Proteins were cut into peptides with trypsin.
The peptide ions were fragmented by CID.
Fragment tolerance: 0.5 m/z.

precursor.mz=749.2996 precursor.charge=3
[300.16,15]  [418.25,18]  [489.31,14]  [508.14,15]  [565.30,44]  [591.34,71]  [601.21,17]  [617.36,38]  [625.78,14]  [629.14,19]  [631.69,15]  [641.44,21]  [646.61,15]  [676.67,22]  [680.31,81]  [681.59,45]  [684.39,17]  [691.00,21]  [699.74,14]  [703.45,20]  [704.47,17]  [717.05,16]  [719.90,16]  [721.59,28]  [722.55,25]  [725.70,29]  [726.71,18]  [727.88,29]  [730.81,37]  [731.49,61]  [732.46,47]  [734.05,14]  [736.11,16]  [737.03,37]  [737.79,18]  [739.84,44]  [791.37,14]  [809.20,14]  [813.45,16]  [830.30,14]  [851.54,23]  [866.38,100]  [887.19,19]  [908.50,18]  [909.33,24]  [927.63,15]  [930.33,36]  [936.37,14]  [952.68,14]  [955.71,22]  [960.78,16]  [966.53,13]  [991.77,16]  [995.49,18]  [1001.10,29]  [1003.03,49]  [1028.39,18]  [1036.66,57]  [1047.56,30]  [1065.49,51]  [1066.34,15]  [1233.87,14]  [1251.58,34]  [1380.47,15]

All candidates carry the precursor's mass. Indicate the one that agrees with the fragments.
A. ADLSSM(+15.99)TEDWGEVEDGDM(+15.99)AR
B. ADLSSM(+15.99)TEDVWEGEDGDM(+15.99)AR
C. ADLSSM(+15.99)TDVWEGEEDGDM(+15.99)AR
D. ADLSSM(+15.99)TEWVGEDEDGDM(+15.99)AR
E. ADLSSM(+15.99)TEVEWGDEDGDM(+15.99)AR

B.

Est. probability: 0.99
Identified fragments: 866.38 y8, 680.31 y6, 591.34 y10++, 1036.66 b19++, 1065.49 b10, 565.30 y5, 617.36 b11-H2O++, 930.33 y16++, 1251.58 b11, 1001.10 b18++, 851.54 b8, 691.00 b12++, 887.19 y15++, 995.49 y9, 813.45 y14++, 508.14 y4, 1380.47 b12, 927.63 b17++, 1066.34 b10 isotope, 300.16 b3, 791.37 y7-H2O, 966.53 b9